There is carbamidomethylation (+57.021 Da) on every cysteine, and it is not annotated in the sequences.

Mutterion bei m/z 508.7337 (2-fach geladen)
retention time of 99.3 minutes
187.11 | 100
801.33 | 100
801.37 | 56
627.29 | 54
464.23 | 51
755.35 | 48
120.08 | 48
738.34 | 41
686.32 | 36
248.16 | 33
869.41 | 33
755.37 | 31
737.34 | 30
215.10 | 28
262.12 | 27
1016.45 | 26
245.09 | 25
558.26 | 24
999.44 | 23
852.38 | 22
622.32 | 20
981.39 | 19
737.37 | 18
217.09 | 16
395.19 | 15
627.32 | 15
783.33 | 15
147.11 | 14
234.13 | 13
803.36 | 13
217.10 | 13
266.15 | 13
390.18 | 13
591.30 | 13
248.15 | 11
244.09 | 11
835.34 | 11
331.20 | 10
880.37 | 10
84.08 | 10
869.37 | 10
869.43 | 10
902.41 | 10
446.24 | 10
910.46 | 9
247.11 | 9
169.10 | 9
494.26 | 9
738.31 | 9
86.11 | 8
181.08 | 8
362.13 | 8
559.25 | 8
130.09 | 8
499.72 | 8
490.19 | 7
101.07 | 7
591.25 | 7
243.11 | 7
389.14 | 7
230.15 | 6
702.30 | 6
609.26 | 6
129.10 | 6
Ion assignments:
147.11  y1 +K
248.16  y2 +T
464.23  y4 +SE
627.29  y5 +Y
755.35  y6 +Q
869.41  y7 +N
262.12  b2 +FN
390.18  b3 +Q
130.09  y1-NH3
230.15  y2-H2O
737.34  y6-H2O
738.34  y6-NH3
852.38  y7-NH3
245.09  b2-NH3
234.13  a2
101.07  Q immonium
120.08  F immonium
Rank 1: FNQYSETK
Confidence in the match: 99%
PTMs: none | Elemental formula: C45H65N11O16 | Calculated mass: 1015.4611 Da | Explained intensity: 36% | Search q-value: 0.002 | Observed mass: 1015.453 Da | Termini: one end was not made by the enzyme | Stretches of unproven order: S5-E6

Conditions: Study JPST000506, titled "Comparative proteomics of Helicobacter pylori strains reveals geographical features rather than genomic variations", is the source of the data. Sample details: organism: Helicobacter pylori. Proteolysis was carried out with trypsin.